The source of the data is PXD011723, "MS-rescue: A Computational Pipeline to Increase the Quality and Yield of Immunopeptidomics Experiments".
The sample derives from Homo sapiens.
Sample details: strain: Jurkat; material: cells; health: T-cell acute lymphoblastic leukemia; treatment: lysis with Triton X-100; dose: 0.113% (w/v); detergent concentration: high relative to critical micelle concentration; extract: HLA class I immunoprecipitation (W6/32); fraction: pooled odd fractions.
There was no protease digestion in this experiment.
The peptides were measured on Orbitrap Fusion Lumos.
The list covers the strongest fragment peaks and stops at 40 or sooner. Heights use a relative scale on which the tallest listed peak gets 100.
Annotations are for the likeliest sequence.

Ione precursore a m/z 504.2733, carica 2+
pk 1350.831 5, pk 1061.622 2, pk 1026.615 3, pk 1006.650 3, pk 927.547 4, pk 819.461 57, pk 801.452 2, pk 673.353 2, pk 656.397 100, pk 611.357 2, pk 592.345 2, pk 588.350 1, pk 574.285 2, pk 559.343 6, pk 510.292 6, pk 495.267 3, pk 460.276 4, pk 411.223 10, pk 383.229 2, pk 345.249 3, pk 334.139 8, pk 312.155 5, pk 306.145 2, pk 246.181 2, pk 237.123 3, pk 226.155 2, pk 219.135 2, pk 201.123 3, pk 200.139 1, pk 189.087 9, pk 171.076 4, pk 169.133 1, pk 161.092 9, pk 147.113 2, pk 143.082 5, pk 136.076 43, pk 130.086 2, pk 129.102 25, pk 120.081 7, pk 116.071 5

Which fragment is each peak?
147.113 → y1
246.181 → y2
345.249 → y3
460.276 → y4
559.343 → y5
656.397 → y6
819.461 → y7
189.087 → b2
129.102 → y1-H2O
130.086 → y1-NH3
801.452 → y7-H2O
171.076 → b2-H2O
334.139 → b3-H2O
161.092 → a2
495.267 → p-H2O²⁺
312.155 → int. PVD
411.223 → int. PVDV
510.292 → int. PVDVV
136.076 → imm(Y)

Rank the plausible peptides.
STYPVDVVK
Probability: 99%

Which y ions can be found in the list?
y1, y2, y3, y4, y5, y6 and y7.